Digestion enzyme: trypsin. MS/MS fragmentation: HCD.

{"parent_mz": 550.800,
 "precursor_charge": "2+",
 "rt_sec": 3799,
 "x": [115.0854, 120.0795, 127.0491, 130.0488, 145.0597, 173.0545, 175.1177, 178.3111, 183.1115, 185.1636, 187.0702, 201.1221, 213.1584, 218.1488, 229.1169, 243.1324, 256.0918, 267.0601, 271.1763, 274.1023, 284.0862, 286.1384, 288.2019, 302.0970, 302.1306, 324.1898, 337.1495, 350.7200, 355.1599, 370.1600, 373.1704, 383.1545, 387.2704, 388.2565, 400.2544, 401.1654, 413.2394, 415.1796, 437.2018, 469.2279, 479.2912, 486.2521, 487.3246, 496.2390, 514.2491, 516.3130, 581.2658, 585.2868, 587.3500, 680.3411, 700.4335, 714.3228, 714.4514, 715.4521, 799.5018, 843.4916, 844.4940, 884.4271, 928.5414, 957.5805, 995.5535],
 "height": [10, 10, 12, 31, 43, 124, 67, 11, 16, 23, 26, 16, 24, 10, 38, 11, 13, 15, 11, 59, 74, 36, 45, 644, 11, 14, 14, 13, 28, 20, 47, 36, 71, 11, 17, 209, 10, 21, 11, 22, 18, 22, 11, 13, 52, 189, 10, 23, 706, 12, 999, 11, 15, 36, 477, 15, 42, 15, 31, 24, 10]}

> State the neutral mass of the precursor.
Subtract 1.00728 from the m/z and multiply the result by 2: 1099.585 Da.

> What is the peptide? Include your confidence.
DGEVLAEVIR, probability 99%

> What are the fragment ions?
y1 at 175.12, y2 at 288.20, y3 at 387.27, y4 at 516.31, y5 at 587.35, y6 at 700.43, y6(2+) at 350.72, y7 at 799.50, y7(2+) at 400.25, y8 at 928.54, b2 at 173.05, b3 at 302.10, b4 at 401.17, b5 at 514.25, b6 at 585.29, b7 at 714.32, y2-17 at 271.18, b3-18 at 284.09, b4-18 at 383.15, b5-18 at 496.24, a2 at 145.06, a3 at 274.10, a4 at 373.17, a5 at 486.25, int. VL-28 at 185.16, int. GE at 187.07, int. EV-28 at 201.12, int. VL at 213.16, int. EV at 229.12, int. GEV at 286.14, int. EVLA at 413.24

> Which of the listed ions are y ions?
y1, y2, y3, y4, y5, y6, y7 and y8.

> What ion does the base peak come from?
You are looking at y6 at m/z 700.4335, which corresponds to the last 6 residues (LAEVIR), charge 1+.